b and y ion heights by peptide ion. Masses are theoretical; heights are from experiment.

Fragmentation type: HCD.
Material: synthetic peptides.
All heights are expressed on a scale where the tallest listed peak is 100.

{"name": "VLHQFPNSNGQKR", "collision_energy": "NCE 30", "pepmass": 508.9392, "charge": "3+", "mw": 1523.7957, "msms": [[175.12,100,"y1"],[213.16,36,"b2"],[345.19,25,"y6++"],[350.22,67,"b3"],[450.74,88,"y8++"],[478.28,53,"b4"],[488.29,52,"y4"],[524.27,71,"y9++"],[588.30,42,"y10++"],[602.34,52,"y5"],[625.35,95,"b5"],[656.83,89,"y11++"],[689.37,74,"y6"],[803.41,30,"y7"],[900.46,71,"y8"]]}

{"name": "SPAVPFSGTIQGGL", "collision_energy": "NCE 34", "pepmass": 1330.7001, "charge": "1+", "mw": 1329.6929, "msms": [[185.09,28,"b2"],[256.13,100,"b3"],[355.20,39,"b4"],[374.20,20,"y4"],[452.25,7,"b5"],[599.32,9,"b6"],[844.42,7,"b9"],[976.51,77,"y10"]]}

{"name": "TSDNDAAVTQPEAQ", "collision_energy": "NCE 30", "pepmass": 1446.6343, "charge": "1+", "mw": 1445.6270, "msms": [[218.11,11,"y2"],[347.16,5,"y3"],[444.21,100,"y4"],[533.18,8,"b5"],[604.22,10,"b6"],[673.32,7,"y6"],[675.26,17,"b7"],[774.33,23,"b8"],[875.37,8,"b9"],[1003.43,12,"b10"]]}

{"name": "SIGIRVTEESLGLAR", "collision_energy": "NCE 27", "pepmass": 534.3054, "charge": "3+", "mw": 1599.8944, "msms": [[201.12,9,"b2"],[246.16,1,"y2"],[265.18,1,"y5++"],[359.24,2,"y3"],[416.26,20,"y4"],[493.27,1,"b9++"],[529.35,5,"y5"],[536.79,1,"b10++"],[615.84,3,"y11++"],[616.38,7,"y6"],[672.39,2,"y12++"],[700.90,100,"y13++"],[727.45,1,"b7"],[745.42,3,"y7"],[757.44,1,"y14++"],[856.49,2,"b8"],[985.53,3,"b9"],[1072.56,3,"b10"]]}

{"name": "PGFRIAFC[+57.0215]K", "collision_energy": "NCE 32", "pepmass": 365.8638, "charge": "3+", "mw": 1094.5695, "msms": [[147.11,66,"y1"],[155.08,16,"b2"],[229.63,23,"b4++"],[286.17,9,"b5++"],[302.15,3,"b3"],[307.14,92,"y2"],[321.69,40,"b6++"],[395.22,4,"b7++"],[397.72,3,"y6++"],[454.21,19,"y3"],[458.25,16,"b4"],[471.25,16,"y7++"],[499.77,100,"y8++"],[525.25,16,"y4"],[571.34,7,"b5"],[638.33,8,"y5"],[642.37,28,"b6"],[789.44,10,"b7"],[794.43,3,"y6"]]}

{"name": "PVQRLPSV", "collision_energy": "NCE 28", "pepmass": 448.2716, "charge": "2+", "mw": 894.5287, "msms": [[118.09,4,"y1"],[197.13,20,"b2"],[205.12,2,"y2"],[241.15,2,"b4++"],[297.69,9,"b5++"],[302.17,16,"y3"],[325.19,3,"b3"],[346.22,8,"b6++"],[389.73,14,"b7++"],[399.75,2,"y7++"],[415.26,2,"y4"],[481.29,9,"b4"],[571.36,9,"y5"],[594.37,20,"b5"],[699.41,100,"y6"],[778.46,8,"b7"],[798.48,52,"y7"]]}

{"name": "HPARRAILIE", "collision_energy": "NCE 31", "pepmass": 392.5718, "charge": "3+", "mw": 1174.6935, "msms": [[148.06,33,"y1"],[235.12,4,"b2"],[261.14,5,"y2"],[309.68,3,"b5++"],[345.20,9,"b6++"],[401.74,32,"b7++"],[435.78,7,"y7++"],[458.29,100,"b8++"],[471.30,2,"y8++"],[514.83,17,"b9++"],[519.82,85,"y9++"],[915.56,2,"b8"]]}

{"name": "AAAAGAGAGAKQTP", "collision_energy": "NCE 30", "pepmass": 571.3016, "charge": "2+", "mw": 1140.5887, "msms": [[143.08,49,"b2"],[214.12,100,"b3"],[285.16,94,"b4"],[342.18,17,"b5"],[413.21,10,"b6"],[429.23,4,"y10++"],[470.24,15,"b7"],[541.27,11,"b8"],[544.31,8,"y5"],[601.33,36,"y6"],[672.37,19,"y7"],[729.39,27,"y8"],[857.45,58,"y10"],[928.48,16,"y11"],[999.52,7,"y12"]]}

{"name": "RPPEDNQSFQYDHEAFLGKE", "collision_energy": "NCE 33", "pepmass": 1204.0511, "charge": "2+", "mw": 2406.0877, "msms": [[254.16,12,"b2"],[276.16,6,"y2"],[333.18,13,"y3"],[446.26,10,"y4"],[480.26,7,"b4"],[593.33,10,"y5"],[595.28,48,"b5"],[664.37,16,"y6"],[709.33,3,"b6"],[739.32,3,"b12++"],[793.41,5,"y7"],[807.85,38,"b13++"],[837.38,4,"b7"],[872.37,88,"b14++"],[907.89,100,"b15++"],[924.42,6,"b8"],[930.47,15,"y8"],[981.42,43,"b16++"],[1037.97,15,"b17++"],[1045.49,4,"y9"],[1066.48,10,"b18++"],[1071.49,11,"b9"],[1130.52,14,"b19++"],[1199.54,10,"b10"],[1208.56,4,"y10"],[1362.61,10,"b11"],[1477.63,45,"b12"],[1614.69,4,"b13"],[1743.74,5,"b14"]]}

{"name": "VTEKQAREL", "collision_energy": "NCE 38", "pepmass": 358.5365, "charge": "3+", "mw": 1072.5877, "msms": [[132.10,4,"y1"],[201.12,2,"b2"],[261.14,2,"y2"],[372.72,3,"y6++"],[417.25,14,"y3"],[488.28,60,"y4"],[616.34,100,"y5"],[744.44,54,"y6"],[873.48,7,"y7"]]}

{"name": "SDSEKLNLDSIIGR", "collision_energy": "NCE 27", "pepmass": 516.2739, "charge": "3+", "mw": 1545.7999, "msms": [[173.12,1,"y3++"],[175.12,7,"y1"],[203.07,65,"b2"],[229.66,4,"y4++"],[232.14,28,"y2"],[273.17,4,"y5++"],[290.10,4,"b3"],[330.69,1,"y6++"],[345.22,93,"y3"],[387.23,1,"y7++"],[387.69,4,"b7++"],[419.14,3,"b4"],[444.23,4,"b8++"],[458.31,27,"y4"],[501.74,8,"b9++"],[545.26,7,"b10++"],[545.34,86,"y5"],[547.24,2,"b5"],[564.84,15,"y10++"],[629.36,10,"y11++"],[660.37,61,"y6"],[672.88,100,"y12++"],[730.39,17,"y13++"],[773.45,10,"y7"],[774.36,28,"b7"],[887.49,16,"y8"],[1000.58,10,"y9"],[1002.47,6,"b9"],[1089.51,7,"b10"],[1202.59,2,"b11"]]}

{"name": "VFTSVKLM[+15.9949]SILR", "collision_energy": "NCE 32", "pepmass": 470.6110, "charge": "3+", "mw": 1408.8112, "msms": [[175.12,32,"y1"],[247.14,32,"b2"],[288.20,9,"y2"],[318.18,1,"y5++"],[348.19,2,"b3"],[374.72,1,"y6++"],[401.29,5,"y3"],[438.77,66,"y7++"],[488.32,53,"y4"],[531.82,42,"y9++"],[582.34,100,"y10++"],[635.35,36,"y5"],[655.88,29,"y11++"],[748.44,68,"y6"],[876.53,35,"y7"],[975.60,7,"y8"],[1062.63,5,"y9"]]}